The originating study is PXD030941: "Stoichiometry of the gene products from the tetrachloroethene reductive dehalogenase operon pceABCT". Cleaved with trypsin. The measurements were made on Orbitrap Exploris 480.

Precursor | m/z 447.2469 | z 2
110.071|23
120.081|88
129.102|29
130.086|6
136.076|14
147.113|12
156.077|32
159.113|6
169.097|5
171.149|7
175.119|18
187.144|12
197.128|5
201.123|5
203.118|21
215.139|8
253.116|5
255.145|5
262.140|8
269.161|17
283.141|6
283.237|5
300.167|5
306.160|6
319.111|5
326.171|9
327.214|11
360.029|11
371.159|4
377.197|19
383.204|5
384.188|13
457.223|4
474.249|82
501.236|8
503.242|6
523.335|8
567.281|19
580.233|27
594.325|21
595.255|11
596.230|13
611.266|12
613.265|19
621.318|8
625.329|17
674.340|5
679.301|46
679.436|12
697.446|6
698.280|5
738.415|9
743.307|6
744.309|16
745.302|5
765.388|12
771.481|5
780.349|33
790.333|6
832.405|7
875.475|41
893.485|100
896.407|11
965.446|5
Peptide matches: {"KGNPLDLH": "99%"}
Calculated mass: 892.4767 Da
Explained intensity: 26%
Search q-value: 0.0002
Peak annotations: 110.071 [imm H]; 156.077 [y1]; 169.097 [b2-NH3]; 269.161 [y2]; 283.141 [b3-NH3]; 300.167 [b3]; 384.188 [y3]; 594.325 [y5]; 625.329 [b6]; 738.415 [b7]; 765.388 [y7]; 893.485 [precursor]